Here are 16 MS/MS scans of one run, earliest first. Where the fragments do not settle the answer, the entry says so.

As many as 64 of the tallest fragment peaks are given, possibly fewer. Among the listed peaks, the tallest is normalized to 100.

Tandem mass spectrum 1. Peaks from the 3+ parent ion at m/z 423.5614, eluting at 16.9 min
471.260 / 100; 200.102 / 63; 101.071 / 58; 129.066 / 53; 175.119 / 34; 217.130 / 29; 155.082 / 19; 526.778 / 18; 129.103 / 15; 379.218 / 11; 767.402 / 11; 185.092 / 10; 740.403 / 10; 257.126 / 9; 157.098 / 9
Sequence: AGAQPSPSRLER (prob. 90%)
Molecular formula: C52H89N19O18
Explained intensity: 84%
Backbone bonds with an ion: 5 of 11
Fragment matches: 101.071 = a2; 129.066 = b2; 157.098 = int. PS-CO; 175.119 = y1; 185.092 = int. PS; 200.102 = b3; 257.126 = int. GAQ; 379.218 = y6^2; 471.260 = y8^2; 526.778 = y9-NH3^2; 740.403 = y6-NH3

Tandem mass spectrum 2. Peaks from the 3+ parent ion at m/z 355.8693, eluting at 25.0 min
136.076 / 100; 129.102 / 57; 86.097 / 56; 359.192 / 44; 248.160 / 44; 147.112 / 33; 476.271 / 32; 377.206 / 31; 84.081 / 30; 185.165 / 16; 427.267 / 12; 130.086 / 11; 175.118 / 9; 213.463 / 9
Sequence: GKIGAYVETK (prob. 99%)
Molecular formula: C48H80N12O15
Explained intensity: 93%
Backbone bonds with an ion: 5 of 9
Fragment matches: 84.081 = immonium K-NH3; 86.097 = immonium L/I; 129.102 = y1-H2O; 130.086 = y1-NH3; 136.076 = immonium Y; 147.112 = y1; 248.160 = y2; 359.192 = y3-H2O; 377.206 = y3; 427.267 = b5; 476.271 = y4

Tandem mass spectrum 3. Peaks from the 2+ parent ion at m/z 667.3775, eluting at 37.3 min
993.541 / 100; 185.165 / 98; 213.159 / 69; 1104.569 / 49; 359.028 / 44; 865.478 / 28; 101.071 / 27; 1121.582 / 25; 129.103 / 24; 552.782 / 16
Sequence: VIQGAGSGEFLKK (prob. 90%)
Molecular formula: C60H100N16O18
Explained intensity: 91%
Backbone bonds with an ion: 3 of 12
Fragment matches: 101.071 = immonium Q; 129.103 = y1-H2O; 185.165 = a2; 213.159 = b2; 552.782 = y11-NH3^2; 865.478 = y8; 993.541 = y10; 1104.569 = y11-NH3; 1121.582 = y11

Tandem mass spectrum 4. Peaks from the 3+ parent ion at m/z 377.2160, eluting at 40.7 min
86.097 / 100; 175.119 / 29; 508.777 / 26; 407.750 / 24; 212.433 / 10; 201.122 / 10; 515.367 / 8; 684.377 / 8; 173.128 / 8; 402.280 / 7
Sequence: LSDLAGEIRR (prob. 90%)
Molecular formula: C47H84N16O16
Explained intensity: 89%
Backbone bonds with an ion: 4 of 9
Fragment matches: 86.097 = immonium L/I; 173.128 = a2; 175.119 = y1; 201.122 = b2; 407.750 = y7^2; 508.777 = y9^2; 684.377 = y6-NH3

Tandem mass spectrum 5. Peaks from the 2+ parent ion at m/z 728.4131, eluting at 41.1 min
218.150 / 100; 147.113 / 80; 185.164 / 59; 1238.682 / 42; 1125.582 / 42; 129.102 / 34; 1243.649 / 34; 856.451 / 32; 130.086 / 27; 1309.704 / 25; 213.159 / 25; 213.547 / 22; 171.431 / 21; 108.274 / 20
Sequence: VIGVSRDEPATLAK (prob. 90%)
Molecular formula: C63H110N18O21
Explained intensity: 89%
Backbone bonds with an ion: 5 of 13
Fragment matches: 129.102 = y1-H2O; 130.086 = y1-NH3; 147.113 = y1; 185.164 = a2; 213.159 = b2; 218.150 = y2; 856.451 = b8; 1125.582 = b11; 1238.682 = b12; 1243.649 = y12; 1309.704 = b13

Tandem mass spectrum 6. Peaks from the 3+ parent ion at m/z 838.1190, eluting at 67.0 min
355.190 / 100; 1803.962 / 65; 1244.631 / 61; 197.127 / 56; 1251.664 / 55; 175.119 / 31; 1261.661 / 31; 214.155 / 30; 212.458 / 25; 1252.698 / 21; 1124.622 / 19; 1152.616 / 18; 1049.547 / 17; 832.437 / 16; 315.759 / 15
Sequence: QLGNLNREQVVPVIQDTYNRR (prob. 60%)
Fragment matches: 175.119 = y1; 197.127 = int. VP; 214.155 = a2; 355.190 = y5^2; 832.437 = precursor-NH3^3; 1124.622 = a10; 1152.616 = b10; 1244.631 = y10-NH3; 1251.664 = b11; 1261.661 = y10; 1803.962 = b16

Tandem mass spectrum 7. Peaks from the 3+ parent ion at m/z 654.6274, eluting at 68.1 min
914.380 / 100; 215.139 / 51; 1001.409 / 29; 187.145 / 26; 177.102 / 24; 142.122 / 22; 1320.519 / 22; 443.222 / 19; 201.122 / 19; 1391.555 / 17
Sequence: LTGADLAGFDSPGSDDHMR (prob. 90%)
Molecular formula: C81H124N24O31S
Explained intensity: 80%
Backbone bonds with an ion: 6 of 18
Fragment matches: 187.145 = a2; 215.139 = b2; 443.222 = y3; 914.380 = y8; 1001.409 = y9; 1320.519 = y12; 1391.555 = y13

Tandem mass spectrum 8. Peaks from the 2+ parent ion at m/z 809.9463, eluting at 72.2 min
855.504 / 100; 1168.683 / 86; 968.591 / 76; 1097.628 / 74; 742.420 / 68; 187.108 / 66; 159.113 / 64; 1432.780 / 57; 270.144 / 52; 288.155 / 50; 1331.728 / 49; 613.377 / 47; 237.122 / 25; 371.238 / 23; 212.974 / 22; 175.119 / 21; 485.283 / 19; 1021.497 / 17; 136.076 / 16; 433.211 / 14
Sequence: SVTYAELLEKNPVR (prob. 99%)
Molecular formula: C72H119N19O23
Explained intensity: 84%
Backbone bonds with an ion: 10 of 13
Fragment matches: 136.076 = immonium Y; 159.113 = a2; 175.119 = y1; 187.108 = b2; 270.144 = b3-H2O; 288.155 = b3; 371.238 = y3; 433.211 = b4-H2O; 485.283 = y4; 613.377 = y5; 742.420 = y6; 855.504 = y7; 968.591 = y8; 1097.628 = y9; 1331.728 = y11; 1432.780 = y12

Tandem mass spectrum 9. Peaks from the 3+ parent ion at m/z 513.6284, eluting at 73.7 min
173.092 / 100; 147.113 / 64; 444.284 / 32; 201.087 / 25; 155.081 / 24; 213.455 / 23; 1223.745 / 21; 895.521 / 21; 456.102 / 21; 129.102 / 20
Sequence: AETAGLRPWIPTVK (prob. 60%)
Fragment matches: 129.102 = y1-H2O; 147.113 = y1; 173.092 = a2; 201.087 = b2; 444.284 = y4

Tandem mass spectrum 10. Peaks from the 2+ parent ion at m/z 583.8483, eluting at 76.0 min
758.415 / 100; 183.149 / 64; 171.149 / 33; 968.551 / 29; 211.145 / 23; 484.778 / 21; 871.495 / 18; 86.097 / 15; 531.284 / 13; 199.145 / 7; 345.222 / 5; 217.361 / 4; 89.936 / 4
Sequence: VVPIGGLGEIGR (prob. 90%)
Molecular formula: C52H91N15O15
Explained intensity: 98%
Backbone bonds with an ion: 5 of 11
Fragment matches: 86.097 = immonium L/I; 171.149 = a2; 183.149 = int. PI-CO; 199.145 = b2; 211.145 = int. PI; 345.222 = y3; 484.778 = y10^2; 531.284 = y5; 758.415 = y8; 871.495 = y9; 968.551 = y10

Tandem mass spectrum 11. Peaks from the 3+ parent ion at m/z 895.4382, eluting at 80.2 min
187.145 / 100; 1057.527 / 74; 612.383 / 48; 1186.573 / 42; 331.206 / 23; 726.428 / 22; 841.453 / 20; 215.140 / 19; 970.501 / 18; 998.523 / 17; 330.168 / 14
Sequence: TLDAGSDKPLPFANAESEDNPALGVR (prob. 90%)
Molecular formula: C115H182N32O42
Explained intensity: 100%
Backbone bonds with an ion: 10 of 25
Fragment matches: 187.145 = a2; 215.140 = b2; 330.168 = b3; 331.206 = y3; 612.383 = y6; 726.428 = y7; 841.453 = y8; 970.501 = y9; 998.523 = b10; 1057.527 = y10; 1186.573 = y11

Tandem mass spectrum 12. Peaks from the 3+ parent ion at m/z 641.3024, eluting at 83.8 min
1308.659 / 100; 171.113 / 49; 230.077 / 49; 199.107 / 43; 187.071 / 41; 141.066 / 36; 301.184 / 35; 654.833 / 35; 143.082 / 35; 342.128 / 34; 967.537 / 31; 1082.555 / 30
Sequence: ADNDPTPEDFQEFLRK (prob. 90%)
Molecular formula: C84H124N22O30
Explained intensity: 80%
Backbone bonds with an ion: 4 of 15
Fragment matches: 171.113 = int. PT-CO; 187.071 = b2; 199.107 = int. PT; 230.077 = int. DN; 342.128 = int. PED; 654.833 = y10^2; 967.537 = y7; 1082.555 = y8; 1308.659 = y10

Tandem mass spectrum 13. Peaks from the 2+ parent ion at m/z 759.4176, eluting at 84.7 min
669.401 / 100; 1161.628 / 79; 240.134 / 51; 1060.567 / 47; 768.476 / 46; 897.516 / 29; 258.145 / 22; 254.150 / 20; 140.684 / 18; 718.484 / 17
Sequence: GSIVTYEVPGAGVLR (prob. 90%)
Molecular formula: C68H112N18O21
Explained intensity: 92%
Backbone bonds with an ion: 6 of 14
Fragment matches: 240.134 = b3-H2O; 254.150 = int. VPG; 258.145 = b3; 669.401 = y7; 768.476 = y8; 897.516 = y9; 1060.567 = y10; 1161.628 = y11

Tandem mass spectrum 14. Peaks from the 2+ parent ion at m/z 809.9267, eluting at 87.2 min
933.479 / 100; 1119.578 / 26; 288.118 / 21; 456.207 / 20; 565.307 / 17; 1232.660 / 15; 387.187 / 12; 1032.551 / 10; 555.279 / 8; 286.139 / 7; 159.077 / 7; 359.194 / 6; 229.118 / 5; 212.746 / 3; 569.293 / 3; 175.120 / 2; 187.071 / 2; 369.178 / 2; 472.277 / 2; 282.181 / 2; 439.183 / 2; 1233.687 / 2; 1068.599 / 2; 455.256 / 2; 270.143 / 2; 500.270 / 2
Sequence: TGEVLSVPVGDGYLGR (prob. 99%)
Molecular formula: C71H115N19O24
Explained intensity: 85%
Backbone bonds with an ion: 8 of 15
Fragment matches: 159.077 = b2; 175.120 = y1; 187.071 = int. GE; 229.118 = int. EV; 286.139 = int. GEV; 288.118 = b3; 359.194 = a4; 369.178 = b4-H2O; 387.187 = b4; 472.277 = a5; 500.270 = b5; 565.307 = y5; 569.293 = b6-H2O; 933.479 = y9; 1032.551 = y10; 1119.578 = y11; 1232.660 = y12

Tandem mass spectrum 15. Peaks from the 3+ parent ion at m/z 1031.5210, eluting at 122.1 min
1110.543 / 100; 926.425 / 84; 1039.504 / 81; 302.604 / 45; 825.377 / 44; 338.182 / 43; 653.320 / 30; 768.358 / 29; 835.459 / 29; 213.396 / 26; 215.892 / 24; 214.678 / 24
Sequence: GIALHELTPTTGSLEDAYLALTGDSVEYR (prob. 90%)
Molecular formula: C136H214N34O48
Explained intensity: 79%
Backbone bonds with an ion: 8 of 28
Fragment matches: 338.182 = y2; 653.320 = y5; 768.358 = y6; 825.377 = y7; 835.459 = b8; 926.425 = y8; 1039.504 = y9; 1110.543 = y10

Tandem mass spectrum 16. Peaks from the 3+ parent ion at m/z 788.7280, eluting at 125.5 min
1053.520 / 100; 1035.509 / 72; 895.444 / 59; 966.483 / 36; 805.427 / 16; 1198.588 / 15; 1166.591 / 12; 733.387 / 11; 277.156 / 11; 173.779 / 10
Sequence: RADTLTFTEYLSAYEDLVTR (prob. 90%)
Molecular formula: C105H162N26O36
Explained intensity: 94%
Backbone bonds with an ion: 6 of 19
Fragment matches: 277.156 = int. YL; 805.427 = b7; 895.444 = y7; 966.483 = y8; 1035.509 = b9; 1053.520 = y9; 1166.591 = y10; 1198.588 = b10

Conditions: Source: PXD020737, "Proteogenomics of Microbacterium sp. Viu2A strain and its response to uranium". The sample material stems from Microbacterium sp. Protease: trypsin. Mass spectrometer: Q Exactive HF.